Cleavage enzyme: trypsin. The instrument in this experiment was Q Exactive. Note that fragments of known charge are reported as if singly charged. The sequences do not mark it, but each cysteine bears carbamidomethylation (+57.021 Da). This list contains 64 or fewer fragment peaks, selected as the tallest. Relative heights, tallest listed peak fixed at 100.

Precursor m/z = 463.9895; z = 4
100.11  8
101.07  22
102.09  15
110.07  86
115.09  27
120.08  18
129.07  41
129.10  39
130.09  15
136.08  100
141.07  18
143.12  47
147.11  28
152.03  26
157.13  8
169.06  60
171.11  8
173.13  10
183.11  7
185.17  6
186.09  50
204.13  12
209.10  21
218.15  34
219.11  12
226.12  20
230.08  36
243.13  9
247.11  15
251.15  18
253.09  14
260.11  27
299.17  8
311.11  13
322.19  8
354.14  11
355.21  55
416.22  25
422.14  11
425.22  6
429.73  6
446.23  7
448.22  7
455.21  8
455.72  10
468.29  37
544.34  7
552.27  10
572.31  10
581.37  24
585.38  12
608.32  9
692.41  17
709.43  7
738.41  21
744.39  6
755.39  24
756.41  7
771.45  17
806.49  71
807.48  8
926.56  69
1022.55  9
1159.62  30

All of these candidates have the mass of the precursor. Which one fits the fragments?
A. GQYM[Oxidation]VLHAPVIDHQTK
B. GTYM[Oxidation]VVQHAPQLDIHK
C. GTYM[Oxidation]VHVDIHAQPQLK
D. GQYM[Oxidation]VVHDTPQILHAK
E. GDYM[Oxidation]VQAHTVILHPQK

D fits best. b and y ions with a match: 2 for A, 1 for B, 1 for C, 10 for D and 2 for E.

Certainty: high
Marked peaks:
immonium Q: 101.07
immonium H: 110.07
y1-H2O: 129.10
y1-NH3: 130.09
immonium Y: 136.08
y1: 147.11
b2-NH3: 169.06
b2: 186.09
int. HA: 209.10
y2: 218.15
int. M[Oxidation]V-CO: 219.11
int. PQ: 226.12
int. M[Oxidation]V: 247.11
int. LH: 251.15
int. HD: 253.09
int. YM[Oxidation]: 311.11
int. LHA: 322.19
int. HDT: 354.14
y3: 355.21
y4: 468.29
y5: 581.37
y6-NH3: 692.41
y6: 709.43
y13-NH3++: 744.39
y7: 806.49
y9: 1022.55
y10: 1159.62